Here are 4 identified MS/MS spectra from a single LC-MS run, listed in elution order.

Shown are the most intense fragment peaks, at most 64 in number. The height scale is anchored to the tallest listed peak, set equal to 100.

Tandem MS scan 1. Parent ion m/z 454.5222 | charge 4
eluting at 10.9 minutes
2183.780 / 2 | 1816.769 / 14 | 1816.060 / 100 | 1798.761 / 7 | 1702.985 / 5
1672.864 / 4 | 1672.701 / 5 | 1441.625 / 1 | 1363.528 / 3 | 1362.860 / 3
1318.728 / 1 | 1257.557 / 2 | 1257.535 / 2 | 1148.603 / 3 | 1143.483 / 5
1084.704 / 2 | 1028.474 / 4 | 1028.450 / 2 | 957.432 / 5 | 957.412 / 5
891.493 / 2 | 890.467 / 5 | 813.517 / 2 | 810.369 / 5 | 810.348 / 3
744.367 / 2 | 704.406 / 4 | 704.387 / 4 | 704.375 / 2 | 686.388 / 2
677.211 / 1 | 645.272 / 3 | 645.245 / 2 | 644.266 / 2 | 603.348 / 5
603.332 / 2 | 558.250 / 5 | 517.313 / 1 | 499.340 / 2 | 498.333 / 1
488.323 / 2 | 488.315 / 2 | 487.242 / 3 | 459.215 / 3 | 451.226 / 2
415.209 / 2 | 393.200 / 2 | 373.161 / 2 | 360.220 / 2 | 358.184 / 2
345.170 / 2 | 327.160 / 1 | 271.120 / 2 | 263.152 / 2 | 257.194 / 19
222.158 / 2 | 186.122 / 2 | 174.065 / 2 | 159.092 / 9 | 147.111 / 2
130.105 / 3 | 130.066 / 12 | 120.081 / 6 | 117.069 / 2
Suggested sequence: LKKKGIAWWTDKNVK [good]
Formula: C86H139N23O20
Taxon: Homo sapiens
Labelled peaks: 147.111 (y1); 159.092 (immonium W); 360.220 (y3); 488.323 (y4); 603.348 (y5); 686.388 (y6-18); 704.387 (y6); 890.467 (y7)

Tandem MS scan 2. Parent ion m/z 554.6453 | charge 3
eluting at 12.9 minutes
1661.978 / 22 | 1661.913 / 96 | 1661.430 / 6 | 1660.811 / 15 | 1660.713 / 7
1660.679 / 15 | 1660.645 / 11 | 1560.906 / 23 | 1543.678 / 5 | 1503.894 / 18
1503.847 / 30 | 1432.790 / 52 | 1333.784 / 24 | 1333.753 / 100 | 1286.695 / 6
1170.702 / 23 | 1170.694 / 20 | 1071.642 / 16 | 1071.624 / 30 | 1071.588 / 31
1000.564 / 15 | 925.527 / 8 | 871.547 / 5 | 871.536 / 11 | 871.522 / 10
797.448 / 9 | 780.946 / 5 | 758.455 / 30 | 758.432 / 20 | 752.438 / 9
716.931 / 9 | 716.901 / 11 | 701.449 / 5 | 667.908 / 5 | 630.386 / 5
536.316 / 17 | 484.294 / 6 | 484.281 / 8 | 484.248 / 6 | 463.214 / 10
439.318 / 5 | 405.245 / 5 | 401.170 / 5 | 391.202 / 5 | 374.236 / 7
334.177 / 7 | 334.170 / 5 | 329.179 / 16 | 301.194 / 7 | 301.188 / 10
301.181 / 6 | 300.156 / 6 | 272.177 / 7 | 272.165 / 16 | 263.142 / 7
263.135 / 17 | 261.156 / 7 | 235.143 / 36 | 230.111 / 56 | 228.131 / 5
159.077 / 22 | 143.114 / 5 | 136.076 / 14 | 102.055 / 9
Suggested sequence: TGAVYVAEIGAKQVQK [firm]
Formula: C74H124N20O23
Taxon: Homo sapiens
Labelled peaks: 102.055 (immonium E); 136.076 (immonium Y); 159.077 (b2); 230.111 (b3); 300.156 (int(VAE)); 301.188 (a4); 329.179 (b4); 334.177 (int(AVY)); 374.236 (y3); 536.316 (y10(2+)); 630.386 (y5); 716.901 (y13(2+)); 752.438 (y14(2+)); 758.455 (y7); 780.946 (y15(2+)); 871.536 (y8); 1000.564 (y9); 1071.624 (y10); 1170.694 (y11); 1333.753 (y12); 1432.790 (y13); 1503.847 (y14); 1661.913 (prec)

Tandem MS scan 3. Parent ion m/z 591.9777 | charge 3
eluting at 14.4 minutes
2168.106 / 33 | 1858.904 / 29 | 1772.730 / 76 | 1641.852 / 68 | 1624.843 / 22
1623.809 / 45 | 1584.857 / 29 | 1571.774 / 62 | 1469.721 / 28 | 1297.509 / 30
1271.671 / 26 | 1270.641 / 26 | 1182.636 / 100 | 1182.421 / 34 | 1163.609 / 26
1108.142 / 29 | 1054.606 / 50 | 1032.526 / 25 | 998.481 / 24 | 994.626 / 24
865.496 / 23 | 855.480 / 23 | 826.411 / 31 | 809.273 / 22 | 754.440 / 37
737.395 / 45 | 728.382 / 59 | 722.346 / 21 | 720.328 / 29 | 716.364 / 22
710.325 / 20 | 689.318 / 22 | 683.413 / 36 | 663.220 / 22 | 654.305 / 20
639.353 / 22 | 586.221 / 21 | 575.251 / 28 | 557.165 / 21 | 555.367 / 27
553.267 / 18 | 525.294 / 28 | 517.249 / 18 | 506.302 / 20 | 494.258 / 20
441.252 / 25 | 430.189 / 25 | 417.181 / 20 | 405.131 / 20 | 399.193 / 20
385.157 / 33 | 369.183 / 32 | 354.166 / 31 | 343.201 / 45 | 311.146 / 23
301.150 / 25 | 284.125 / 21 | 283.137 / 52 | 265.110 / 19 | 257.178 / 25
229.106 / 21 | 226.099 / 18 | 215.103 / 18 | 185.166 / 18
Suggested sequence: VDKVIQAQTAFSANPAN [good]
Formula: C77H124N22O26
Taxon: Homo sapiens
Labelled peaks: 215.103 (b2); 284.125 (y3-17); 301.150 (y3); 343.201 (b3); 683.413 (b6); 720.328 (y7); 728.382 (b14-18(2+)); 737.395 (b14(2+)); 754.440 (b7); 1054.606 (b10); 1271.671 (b12-17); 1624.843 (b16-17); 1641.852 (b16)

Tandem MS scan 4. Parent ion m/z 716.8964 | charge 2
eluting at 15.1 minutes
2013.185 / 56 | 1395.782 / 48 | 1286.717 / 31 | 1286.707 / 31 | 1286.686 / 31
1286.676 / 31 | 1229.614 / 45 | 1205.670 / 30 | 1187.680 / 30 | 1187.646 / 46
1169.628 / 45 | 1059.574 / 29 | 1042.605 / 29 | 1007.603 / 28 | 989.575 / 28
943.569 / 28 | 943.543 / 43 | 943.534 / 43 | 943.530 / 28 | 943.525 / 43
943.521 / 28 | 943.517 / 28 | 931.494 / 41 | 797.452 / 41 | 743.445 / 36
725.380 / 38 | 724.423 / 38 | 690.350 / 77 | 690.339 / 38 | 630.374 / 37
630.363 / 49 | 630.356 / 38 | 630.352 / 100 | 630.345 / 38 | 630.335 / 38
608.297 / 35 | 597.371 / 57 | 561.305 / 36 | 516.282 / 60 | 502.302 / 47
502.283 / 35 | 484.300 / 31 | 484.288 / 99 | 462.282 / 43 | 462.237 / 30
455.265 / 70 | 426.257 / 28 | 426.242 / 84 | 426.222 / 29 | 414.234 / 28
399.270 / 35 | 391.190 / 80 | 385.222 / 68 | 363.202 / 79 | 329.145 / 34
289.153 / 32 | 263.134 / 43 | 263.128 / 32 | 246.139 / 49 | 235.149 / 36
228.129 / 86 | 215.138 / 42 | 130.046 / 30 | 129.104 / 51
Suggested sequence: GAVYVAEIGAKQVQ [firm]
Formula: C64H105N17O20
Taxon: Homo sapiens
Labelled peaks: 363.202 (a4); 385.222 (int(GAKQ)); 391.190 (b4); 484.288 (y4-18); 502.302 (y4); 561.305 (b6); 630.356 (y6); 690.350 (b7); 743.445 (y7); 931.494 (b10); 943.521 (y9); 1042.605 (y10); 1059.574 (b11); 1169.628 (b12-18); 1187.646 (b12); 1205.670 (y11); 1286.707 (b13)

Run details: The biological material was derived from Homo sapiens. Recorded for this sample: run type: fraction series; material: HLA-homozygous B lymphoblastoid cells; medium: RPMI with 15% fetal bovine serum and sodium pyruvate; extract: HLA-DQ-bound peptides (SPVL3 antibody affinity eluate); fraction: RP-HPLC fraction 19. No digest: the peptides were measured without adding a protease. These spectra were measured on TripleTOF 5600.